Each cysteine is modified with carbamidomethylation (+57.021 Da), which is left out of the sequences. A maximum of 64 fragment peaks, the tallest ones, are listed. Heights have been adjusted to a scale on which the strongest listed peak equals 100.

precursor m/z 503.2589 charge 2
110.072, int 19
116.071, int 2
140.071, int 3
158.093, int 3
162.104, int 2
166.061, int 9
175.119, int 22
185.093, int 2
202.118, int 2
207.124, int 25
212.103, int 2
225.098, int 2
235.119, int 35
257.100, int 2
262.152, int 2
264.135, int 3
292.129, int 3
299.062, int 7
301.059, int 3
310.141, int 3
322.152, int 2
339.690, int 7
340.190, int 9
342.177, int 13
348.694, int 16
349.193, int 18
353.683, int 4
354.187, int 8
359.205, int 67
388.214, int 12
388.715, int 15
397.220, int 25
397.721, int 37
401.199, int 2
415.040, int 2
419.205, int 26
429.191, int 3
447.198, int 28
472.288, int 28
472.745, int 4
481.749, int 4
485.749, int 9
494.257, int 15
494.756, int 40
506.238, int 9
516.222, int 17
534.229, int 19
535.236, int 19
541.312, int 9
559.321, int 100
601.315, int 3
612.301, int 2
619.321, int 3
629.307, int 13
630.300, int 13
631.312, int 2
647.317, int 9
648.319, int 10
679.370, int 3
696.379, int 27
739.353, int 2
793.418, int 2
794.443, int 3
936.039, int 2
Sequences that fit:
* [Gln->pyro-Glu]-QTPHSLPSR	confident, 99%
PTMs: cyclisation to pyroglutamate on the N-terminus
Molecular formula: C43H68N14O14
Calculated monoisotopic mass: 1004.5039 Da
Error: -0.7 ppm
Matched intensity: 69%
Protein: Storkhead-box protein 1 (STOX1, Q6ZVD7)
Protein positions: 636-644
Taxon: Homo sapiens
Annotation: 175.119 -> y1; 262.152 -> y2; 359.205 -> y3; 472.288 -> y4; 559.321 -> y5; 696.379 -> y6; 348.694 -> y6^2; 397.220 -> y7^2; 310.141 -> b3; 447.198 -> b4; 534.229 -> b5; 647.317 -> b6; 158.093 -> y1-NH3; 342.177 -> y3-NH3; 541.312 -> y5-H2O; 339.690 -> y6-H2O^2; 388.214 -> y7-H2O^2; 292.129 -> b3-H2O; 429.191 -> b4-H2O; 516.222 -> b5-H2O; 629.307 -> b6-H2O; 185.093 -> a2; 419.205 -> a4; 506.238 -> a5; 619.321 -> a6; 494.257 -> prec-H2O^2; 207.124 -> internal PH-CO; 225.098 -> internal HS; 235.119 -> internal PH; 322.152 -> internal PHS; 110.072 -> imm H

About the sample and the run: The sample was prepared from Homo sapiens. Digestion: trypsin. Frag. method: HCD.